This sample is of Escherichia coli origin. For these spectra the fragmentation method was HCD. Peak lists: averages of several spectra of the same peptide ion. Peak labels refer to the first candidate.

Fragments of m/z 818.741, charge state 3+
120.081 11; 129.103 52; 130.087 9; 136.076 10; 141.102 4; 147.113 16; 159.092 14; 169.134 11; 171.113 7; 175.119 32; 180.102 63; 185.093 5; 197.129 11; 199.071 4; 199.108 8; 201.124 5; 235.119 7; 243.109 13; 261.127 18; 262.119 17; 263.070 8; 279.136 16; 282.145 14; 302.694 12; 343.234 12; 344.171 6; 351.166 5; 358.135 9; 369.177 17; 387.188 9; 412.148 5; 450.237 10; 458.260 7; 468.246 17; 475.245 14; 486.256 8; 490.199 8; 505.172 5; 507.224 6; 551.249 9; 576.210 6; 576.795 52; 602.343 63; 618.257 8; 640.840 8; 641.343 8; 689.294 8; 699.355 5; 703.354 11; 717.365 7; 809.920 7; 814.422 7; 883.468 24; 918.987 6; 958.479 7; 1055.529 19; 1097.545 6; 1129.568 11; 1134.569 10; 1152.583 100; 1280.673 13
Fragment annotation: {"159.09": "immonium W", "171.11": "int PT-CO", "175.12": "y1", "185.09": "int PS", "197.13": "b2-CH4SO", "199.11": "int PT", "243.11": "int NQ", "261.13": "b2", "263.07": "int M[+15.9949]D", "282.15": "int PPS", "358.14": "int DNQ", "387.19": "int PTTS", "486.26": "int PTTSV", "490.20": "b4", "505.17": "int M[+15.9949]DNQ", "551.25": "int PPSGPN[+0.9840]", "576.80": "y11 2+", "602.34": "y5", "618.26": "b5", "640.84": "y12 2+", "641.34": "y12 2+ iso1", "689.29": "b6", "717.37": "y6", "814.42": "y7", "883.47": "y17 2+", "918.99": "y18 2+", "958.48": "y9", "1055.53": "y10", "1097.55": "y21 2+", "1134.57": "y11-H2O", "1152.58": "y11", "1280.67": "y12"}
Candidate peptides:
#1 LM[+15.9949]DNQAPTTSVKPPSGPN[+0.9840]GAWLR, 99%
Modified residues: oxidation on M2 and deamidation on N18 | Formula: C106H168N30O35S | Calculated mass: 2453.2009 Da | Explained intensity: 58% | Bond coverage: 12 of 22 | From protein: Membrane-bound lytic murein transglycosylase B (mltB, P41052) | Organism: Escherichia coli | Order taken from the database: L1-M2, D3-N4, P7-V11, S15-G16, G19-L22